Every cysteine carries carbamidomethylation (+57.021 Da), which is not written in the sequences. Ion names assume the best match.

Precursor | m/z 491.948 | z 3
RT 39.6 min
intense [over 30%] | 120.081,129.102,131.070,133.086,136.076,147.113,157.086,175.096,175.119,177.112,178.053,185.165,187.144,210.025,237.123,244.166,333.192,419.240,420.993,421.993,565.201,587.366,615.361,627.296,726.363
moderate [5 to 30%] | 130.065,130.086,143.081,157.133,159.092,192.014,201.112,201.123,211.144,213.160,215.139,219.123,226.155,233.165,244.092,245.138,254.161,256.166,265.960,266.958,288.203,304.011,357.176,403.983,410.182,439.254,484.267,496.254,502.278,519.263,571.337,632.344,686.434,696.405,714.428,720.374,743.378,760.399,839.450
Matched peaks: 120.081 (immonium F), 129.102 (y1-H2O), 130.086 (y1-NH3), 147.113 (y1), 226.155 (y2-H2O), 244.166 (y2), 484.267 (b4-H2O), 502.278 (b4), 519.263 (y4), 587.366 (a5), 615.361 (b5), 632.344 (y5), 686.434 (a6), 696.405 (y6-CH4SO), 714.428 (b6), 743.378 (y6-NH3), 760.399 (y6)
Match: RFPTLVQLM[Oxidation]QPK (prob. 99%)
Molecular formula: C67H112N18O17S
Source protein: KH domain-containing protein 3 (KHDC3L, Q587J8)
Residues: 6-17
Neutral mass: 1472.822 Da
Order not shown by the fragments: R1-T4, M9-Q10

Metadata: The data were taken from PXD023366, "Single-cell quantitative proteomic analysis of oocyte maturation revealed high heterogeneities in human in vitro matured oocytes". The sample was obtained from Homo sapiens. Experimental condition: material: oocyte (single cell); time: metaphase II; treatment: in vitro maturation. The proteins underwent trypsin digestion. Mass spectrometer Q Exactive HF, fragmentation HCD.